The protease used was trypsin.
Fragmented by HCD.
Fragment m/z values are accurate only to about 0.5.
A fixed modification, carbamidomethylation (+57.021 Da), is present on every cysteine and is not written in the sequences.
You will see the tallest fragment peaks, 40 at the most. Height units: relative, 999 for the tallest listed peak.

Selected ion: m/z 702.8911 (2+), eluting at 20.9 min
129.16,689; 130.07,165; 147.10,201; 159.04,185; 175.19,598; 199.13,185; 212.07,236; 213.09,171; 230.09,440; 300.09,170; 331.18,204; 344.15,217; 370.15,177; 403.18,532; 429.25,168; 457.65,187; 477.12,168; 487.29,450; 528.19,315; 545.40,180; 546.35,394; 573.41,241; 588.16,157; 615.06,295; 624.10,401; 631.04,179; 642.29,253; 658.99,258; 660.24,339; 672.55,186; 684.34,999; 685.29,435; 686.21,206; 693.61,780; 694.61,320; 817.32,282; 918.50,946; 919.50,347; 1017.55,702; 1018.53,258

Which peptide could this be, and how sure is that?
SATKVTSDVINAAK
ID confidence: very strong
Lower-ranked matches: none in contention

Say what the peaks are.
147.10: y1+
403.18: y4+
817.32: y8+
918.50: y9+
1017.55: y10+
573.41: y11++
624.10: y12++
159.04: b2+
487.29: b5+
588.16: b6+
129.16: y1-H2O+
615.06: y12-H2O++
370.15: b4-H2O+
693.61: precursor-H2O++
919.50: y9+ isotope
1018.53: y10+ isotope

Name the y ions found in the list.
y1, y4, y8, y9, y10, y11 and y12.

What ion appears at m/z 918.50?
The ion at m/z 918.50 is y9+, corresponding to the last 9 residues (TSDVINAAK), charge 1+.

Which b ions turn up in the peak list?
b2, b5 and b6.

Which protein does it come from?
D-3-phosphoglycerate dehydrogenase (PHGDH, A5GFY8), residues 55 to 68; the same sequence is also encoded elsewhere (other genes: 7).